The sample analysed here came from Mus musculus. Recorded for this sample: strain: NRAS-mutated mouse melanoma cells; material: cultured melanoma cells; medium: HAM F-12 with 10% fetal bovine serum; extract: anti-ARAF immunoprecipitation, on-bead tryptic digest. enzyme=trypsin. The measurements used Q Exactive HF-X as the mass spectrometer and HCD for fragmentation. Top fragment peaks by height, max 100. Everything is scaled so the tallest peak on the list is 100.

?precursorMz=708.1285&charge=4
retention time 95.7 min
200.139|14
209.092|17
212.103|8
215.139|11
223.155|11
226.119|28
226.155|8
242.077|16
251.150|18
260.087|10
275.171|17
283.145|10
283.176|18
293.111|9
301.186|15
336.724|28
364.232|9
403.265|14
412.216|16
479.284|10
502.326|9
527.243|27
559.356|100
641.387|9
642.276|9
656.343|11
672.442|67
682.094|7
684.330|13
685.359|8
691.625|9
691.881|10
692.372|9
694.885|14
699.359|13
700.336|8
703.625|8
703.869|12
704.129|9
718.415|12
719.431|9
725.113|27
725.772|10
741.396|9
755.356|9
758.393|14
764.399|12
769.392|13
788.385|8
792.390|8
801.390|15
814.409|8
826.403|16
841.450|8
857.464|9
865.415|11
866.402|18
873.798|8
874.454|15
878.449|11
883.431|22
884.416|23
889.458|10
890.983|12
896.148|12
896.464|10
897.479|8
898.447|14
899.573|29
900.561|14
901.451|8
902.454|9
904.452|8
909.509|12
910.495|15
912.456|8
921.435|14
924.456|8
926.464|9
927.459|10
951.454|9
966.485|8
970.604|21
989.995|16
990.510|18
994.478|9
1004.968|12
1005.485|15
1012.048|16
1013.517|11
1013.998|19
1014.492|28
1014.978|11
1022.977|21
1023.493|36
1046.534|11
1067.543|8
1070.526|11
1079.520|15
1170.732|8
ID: GSDFDC(+31.99)ELRLLIHQSLAGGIIGVKGAK
P(correct): 75%
Neutral mass: 2828.485 Da
Ion assignments:
y2-H2O 200.14
b3-H2O 242.08
b3 260.09
y3 275.17
y7(2+) 336.72
LIH internal 364.23
y4 403.27
y15(3+) 479.28
y5 502.33
y6 559.36
y14-NH3(2+) 641.39
y7 672.44
y20(3+) 682.09
p-H2O(4+) 703.63
p-NH3(4+) 703.87
y15(2+) 718.42
y21(3+) 725.11
y24(3+) 857.46
y10 899.57
b16-H2O(2+) 921.44
y11 970.60
b18(2+) 994.48
b19-H2O(2+) 1014.00
b19-NH3(2+) 1014.49
b19(2+) 1022.98
b20-H2O(2+) 1070.53
b20(2+) 1079.52
y13 1170.73